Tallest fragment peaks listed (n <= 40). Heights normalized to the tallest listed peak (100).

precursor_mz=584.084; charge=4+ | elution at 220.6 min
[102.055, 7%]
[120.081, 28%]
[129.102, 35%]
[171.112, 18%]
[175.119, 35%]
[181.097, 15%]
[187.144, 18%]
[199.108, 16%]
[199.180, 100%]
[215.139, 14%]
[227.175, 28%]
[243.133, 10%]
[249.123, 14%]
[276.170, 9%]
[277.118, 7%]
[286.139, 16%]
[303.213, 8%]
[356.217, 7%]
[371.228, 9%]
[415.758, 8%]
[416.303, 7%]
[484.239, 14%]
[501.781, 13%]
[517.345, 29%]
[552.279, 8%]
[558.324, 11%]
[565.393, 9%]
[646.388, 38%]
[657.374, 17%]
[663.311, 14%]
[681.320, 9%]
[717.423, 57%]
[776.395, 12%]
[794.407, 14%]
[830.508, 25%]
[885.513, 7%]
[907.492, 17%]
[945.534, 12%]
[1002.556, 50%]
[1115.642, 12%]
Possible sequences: {"LIEFFKEIPTLGDLAETLKR": 0.99}
Modified residues: none; Monoisotopic mass: 2332.3042 Da; Matched intensity: 86%; Species: Homo sapiens
Assigned peaks: a2 = 199.180, y6 = 717.423, y9 = 1002.556, y5 = 646.388, y1 = 175.119, y4 = 517.345, b2 = 227.175, Imm-F = 120.081, y7 = 830.508, int. TL-CO = 187.144, int. LG = 171.112, b7 = 907.492, y12++ = 657.374, int. PT = 199.108, int. LGD = 286.139, int. PT-H2O = 181.097, int. TL = 215.139, int. PTLGD = 484.239, int. EF-CO = 249.123, y9++ = 501.781, y10 = 1115.642, y8 = 945.534, y10++ = 558.324, int. IE = 243.133, int. KEI = 371.228, int. FK = 276.170, y2 = 303.213, y7++ = 415.758, int. EFFK = 552.279, Imm-E = 102.055, b3 = 356.217, int. EF = 277.118

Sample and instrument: The material is from Homo sapiens. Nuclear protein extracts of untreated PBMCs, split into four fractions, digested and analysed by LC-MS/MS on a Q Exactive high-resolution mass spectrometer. Protease for the digest: trypsin. The fragments were produced by HCD.